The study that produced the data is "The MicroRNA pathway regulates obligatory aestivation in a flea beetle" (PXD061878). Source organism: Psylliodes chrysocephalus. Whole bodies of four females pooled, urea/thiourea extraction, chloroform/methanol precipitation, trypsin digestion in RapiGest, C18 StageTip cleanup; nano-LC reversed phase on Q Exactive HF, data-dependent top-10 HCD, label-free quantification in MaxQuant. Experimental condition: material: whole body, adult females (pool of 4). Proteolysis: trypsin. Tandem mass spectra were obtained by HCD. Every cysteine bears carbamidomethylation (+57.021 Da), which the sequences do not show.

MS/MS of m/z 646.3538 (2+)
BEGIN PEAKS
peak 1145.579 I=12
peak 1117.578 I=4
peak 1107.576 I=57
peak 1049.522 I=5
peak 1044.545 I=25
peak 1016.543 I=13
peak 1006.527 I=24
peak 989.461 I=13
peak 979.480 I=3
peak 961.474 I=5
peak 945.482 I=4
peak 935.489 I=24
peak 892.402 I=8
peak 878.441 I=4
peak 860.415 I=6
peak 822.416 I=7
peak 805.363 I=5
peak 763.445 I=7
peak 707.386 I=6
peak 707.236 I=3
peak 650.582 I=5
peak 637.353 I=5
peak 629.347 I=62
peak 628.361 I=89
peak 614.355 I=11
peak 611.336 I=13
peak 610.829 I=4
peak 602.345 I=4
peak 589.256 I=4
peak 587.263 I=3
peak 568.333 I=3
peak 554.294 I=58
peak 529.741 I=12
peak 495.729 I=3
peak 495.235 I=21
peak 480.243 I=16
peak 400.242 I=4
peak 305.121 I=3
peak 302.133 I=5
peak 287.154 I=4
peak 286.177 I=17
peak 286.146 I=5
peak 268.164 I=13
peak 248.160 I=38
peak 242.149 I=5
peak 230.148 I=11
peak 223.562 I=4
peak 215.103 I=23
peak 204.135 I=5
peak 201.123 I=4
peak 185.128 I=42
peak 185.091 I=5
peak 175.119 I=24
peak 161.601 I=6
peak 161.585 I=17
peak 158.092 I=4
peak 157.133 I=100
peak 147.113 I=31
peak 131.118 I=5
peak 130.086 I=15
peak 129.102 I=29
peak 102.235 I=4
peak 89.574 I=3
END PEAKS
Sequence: AITAGDRPYVTK
Certainty: very strong
Elemental formula: C57H94N16O18; Precursor mass error: -0.1 ppm; Intensity explained: 55%; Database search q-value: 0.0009; Measured neutral mass: 1290.693 Da; Order taken from the database: G5-D6, R7-Y9
Ions assigned: 129.102 -> y1-H2O; 130.086 -> y1-NH3; 147.113 -> y1; 157.133 -> a2; 185.128 -> b2; 201.123 -> VT internal; 230.148 -> y2-H2O; 248.160 -> y2; 268.164 -> b3-H2O; 286.177 -> b3; 554.294 -> y10^2; 610.829 -> y11^2; 637.353 -> precursor-H2O^2; 763.445 -> y6; 935.489 -> y8; 945.482 -> b9; 1006.527 -> y9; 1016.543 -> a10; 1044.545 -> b10; 1107.576 -> y10; 1145.579 -> b11